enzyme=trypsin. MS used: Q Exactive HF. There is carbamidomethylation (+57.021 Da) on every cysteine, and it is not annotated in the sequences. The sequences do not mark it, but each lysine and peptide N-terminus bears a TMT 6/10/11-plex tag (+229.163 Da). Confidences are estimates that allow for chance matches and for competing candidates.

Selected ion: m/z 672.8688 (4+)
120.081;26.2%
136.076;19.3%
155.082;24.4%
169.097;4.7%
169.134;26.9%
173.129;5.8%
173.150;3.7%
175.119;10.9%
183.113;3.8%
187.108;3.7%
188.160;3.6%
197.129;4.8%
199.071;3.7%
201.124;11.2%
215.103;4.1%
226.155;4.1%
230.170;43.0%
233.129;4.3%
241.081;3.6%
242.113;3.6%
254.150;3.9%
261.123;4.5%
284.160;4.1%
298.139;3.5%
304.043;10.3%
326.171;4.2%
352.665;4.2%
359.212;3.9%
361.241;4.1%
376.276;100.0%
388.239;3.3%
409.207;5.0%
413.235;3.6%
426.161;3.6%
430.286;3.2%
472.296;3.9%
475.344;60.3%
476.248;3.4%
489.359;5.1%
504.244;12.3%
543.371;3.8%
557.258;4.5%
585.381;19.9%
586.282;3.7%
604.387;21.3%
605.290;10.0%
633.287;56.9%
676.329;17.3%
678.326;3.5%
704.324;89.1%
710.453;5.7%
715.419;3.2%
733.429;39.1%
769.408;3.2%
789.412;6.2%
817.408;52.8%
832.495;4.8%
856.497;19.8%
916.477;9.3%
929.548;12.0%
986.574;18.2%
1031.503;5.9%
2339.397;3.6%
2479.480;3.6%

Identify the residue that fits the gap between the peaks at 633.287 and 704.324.
The match is alanine (A): gap 71.037, residue mass 71.037.

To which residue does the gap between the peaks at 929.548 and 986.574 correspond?
The step is 57.026; glycine (G) has residue mass 57.021 and matches it.

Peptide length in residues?
It has 22 residues.

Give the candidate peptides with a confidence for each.
* GGCEAIVDTGTSLLVGPVEEVK - very high, 99%

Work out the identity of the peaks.
int(GP) at 155.08, int(PV-CO) at 169.13, int(SL-CO) at 173.13, int(SL-H2O) at 183.11, int(VD-CO) at 187.11, int(PV) at 197.13, int(SL) at 201.12, int(VD) at 215.10, whole tag at 230.17, int(VGP) at 254.15, int(PVE) at 326.17, y1 at 376.28, y2 at 475.34, a3 at 476.25, b3 at 504.24, y3 at 604.39, a4 at 605.29, b4 at 633.29, a5 at 676.33, b5 at 704.32, y4-H2O at 715.42, y4 at 733.43, a6 at 789.41, b6 at 817.41, y5 at 832.50, b7 at 916.48, y6 at 929.55, y7 at 986.57, b8 at 1031.50

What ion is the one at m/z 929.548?
Identity of m/z 929.548: y6 - the last 6 residues (PVEEVK), charge 1+.

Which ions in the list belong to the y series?
y1, y2, y3, y4, y5, y6 and y7.

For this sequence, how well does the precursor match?
The deviation from the calculated m/z of 672.8687 is +0.1 ppm.

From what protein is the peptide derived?
Cathepsin D (Ctsd, P18242), residues 286 to 307 (not unique: other genes encoding it, 1).